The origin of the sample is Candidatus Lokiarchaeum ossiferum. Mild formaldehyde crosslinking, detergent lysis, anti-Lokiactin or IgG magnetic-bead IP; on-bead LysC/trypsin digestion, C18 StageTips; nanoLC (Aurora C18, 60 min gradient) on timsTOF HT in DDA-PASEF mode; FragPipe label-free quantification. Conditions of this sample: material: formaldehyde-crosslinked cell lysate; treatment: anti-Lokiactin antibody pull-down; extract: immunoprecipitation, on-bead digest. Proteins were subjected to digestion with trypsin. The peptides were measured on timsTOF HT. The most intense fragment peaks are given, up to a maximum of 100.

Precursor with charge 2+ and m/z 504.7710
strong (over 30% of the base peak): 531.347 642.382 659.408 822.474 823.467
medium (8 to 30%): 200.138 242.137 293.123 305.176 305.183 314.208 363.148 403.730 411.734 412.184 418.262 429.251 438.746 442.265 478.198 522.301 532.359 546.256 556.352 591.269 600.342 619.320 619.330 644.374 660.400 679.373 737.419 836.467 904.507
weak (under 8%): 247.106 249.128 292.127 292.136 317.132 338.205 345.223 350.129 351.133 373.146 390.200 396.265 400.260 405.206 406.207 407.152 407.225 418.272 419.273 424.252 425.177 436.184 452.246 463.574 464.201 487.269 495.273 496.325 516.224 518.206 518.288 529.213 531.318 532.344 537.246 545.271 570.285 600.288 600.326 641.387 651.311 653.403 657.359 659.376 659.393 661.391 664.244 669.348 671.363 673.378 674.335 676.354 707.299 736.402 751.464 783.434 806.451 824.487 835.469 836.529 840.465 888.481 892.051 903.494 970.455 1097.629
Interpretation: DAYQIISAK, 0.98
PTMs: none; Formula: C45H73N11O15; Theoretical neutral mass: 1007.5288 Da; Error: -1.3 ppm; Intensity explained: 39%; Bonds covered: 5 of 8; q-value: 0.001; Species: Candidatus Lokiarchaeum; Order not fixed by the main ion series: D1-A2, S7-K9
Peak labels: y_2-H2O 200.14, y_3 305.18, internal IIS 314.21, b_3 350.13, y_4-H2O 400.26, y_7 2+ 411.73, y_4 418.26, y_8-NH3 2+ 438.75, internal QIIS 442.27, b_4 478.20, y_5 531.35, b_5 591.27, y_6-H2O 641.39, y_6-NH3 642.38, y_6 659.41, y_7 822.47